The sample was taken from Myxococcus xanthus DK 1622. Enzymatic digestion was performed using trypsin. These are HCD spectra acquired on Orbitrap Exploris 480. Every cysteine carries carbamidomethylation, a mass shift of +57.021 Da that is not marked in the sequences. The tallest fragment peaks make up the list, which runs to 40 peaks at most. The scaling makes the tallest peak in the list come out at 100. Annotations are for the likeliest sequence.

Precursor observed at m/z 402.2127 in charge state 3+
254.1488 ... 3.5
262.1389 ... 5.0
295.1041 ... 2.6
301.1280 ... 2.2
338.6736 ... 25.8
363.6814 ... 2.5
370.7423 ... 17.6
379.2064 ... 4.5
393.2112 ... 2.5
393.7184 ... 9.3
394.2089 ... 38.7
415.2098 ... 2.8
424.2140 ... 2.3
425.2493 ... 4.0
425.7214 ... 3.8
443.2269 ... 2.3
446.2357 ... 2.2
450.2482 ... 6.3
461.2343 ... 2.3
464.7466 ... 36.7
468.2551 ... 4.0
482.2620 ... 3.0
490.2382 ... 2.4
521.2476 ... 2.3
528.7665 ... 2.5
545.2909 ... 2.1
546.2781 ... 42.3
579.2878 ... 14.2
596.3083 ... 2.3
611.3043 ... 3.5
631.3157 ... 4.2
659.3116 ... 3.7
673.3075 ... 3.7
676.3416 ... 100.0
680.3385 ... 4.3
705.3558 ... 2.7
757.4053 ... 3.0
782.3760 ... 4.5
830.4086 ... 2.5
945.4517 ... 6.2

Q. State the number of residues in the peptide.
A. It contains 10 residues.

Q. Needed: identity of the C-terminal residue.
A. Lysine (K)

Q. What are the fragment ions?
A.
m/z 262.1389: y2
m/z 415.2098: y7++
m/z 443.2269: y4-H2O
m/z 461.2343: y4
m/z 464.7466: y8++
m/z 468.2551: internal VRPD
m/z 521.2476: b9-NH3++
m/z 546.2781: y9++
m/z 673.3075: y6

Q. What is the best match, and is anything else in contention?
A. LYVRPDQADK
Match probability: 90%
Close rivals: none in contention

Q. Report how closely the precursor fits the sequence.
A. Using the theoretical m/z of 402.2155, one obtains an error of -7.1 ppm.

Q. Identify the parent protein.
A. HD domain protein (MXAN_5950, Q1CZT6), residues 407 to 416.